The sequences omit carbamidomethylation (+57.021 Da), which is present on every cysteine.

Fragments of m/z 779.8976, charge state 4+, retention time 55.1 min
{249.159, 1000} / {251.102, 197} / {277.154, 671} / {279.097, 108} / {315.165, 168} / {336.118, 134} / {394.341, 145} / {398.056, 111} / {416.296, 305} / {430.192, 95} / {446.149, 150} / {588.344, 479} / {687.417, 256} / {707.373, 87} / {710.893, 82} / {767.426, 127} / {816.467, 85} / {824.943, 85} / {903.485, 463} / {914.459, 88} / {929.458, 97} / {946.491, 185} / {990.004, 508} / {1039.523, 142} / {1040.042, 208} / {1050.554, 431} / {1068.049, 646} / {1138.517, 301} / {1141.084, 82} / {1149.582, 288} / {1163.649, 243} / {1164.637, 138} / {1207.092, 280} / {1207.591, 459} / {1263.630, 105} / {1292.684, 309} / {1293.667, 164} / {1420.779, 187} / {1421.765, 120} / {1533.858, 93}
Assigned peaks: y_3 = 416.30, y_5 = 588.34, y_6 = 687.42, y_8 = 903.49, y_9 = 1050.55, y_10 = 1163.65, y_11 = 1292.68, y_12 = 1420.78, y_12^2 = 710.89, y_13 = 1533.86, y_13^2 = 767.43, y_14^2 = 824.94, y_16^2 = 946.49, y_17^2 = 990.00, y_19^2 = 1068.05, y_20^2 = 1149.58, y_21^2 = 1207.09, y_22^2 = 1263.63, b_2 = 277.15, y_20-NH3^2 = 1141.08, b_11-H2O = 1207.59, a_2 = 249.16, parent^3 = 1039.52, internal-DY-CO = 251.10, internal-DY = 279.10, internal-ISN = 315.17, internal-DYG = 336.12, internal-SNLD = 430.19, internal-SNED = 446.15
Sequences that fit:
  LYISNLDYGVSNEDIKELFSEVGDLKR (confidence 99%)
Formula: C139H218N34O47
Theoretical neutral mass: 3115.5714 Da
Precursor mass error: -3.2 ppm
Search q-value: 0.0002
Neutral mass: 3115.561 Da
Stretches of unproven order: L1-Y2, I3-N5, G9-V10, N12-E13, S20-E21, G23-D24, L25-R27

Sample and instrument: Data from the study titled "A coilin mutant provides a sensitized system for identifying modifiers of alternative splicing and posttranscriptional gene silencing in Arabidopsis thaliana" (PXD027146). The biological source of the sample is Arabidopsis thaliana. Conditions of this sample: strain: Col-0; material: seedlings; time: 2 weeks old. Digestion: trypsin. Mass spectrometer: Q Exactive. Fragmentation method: HCD.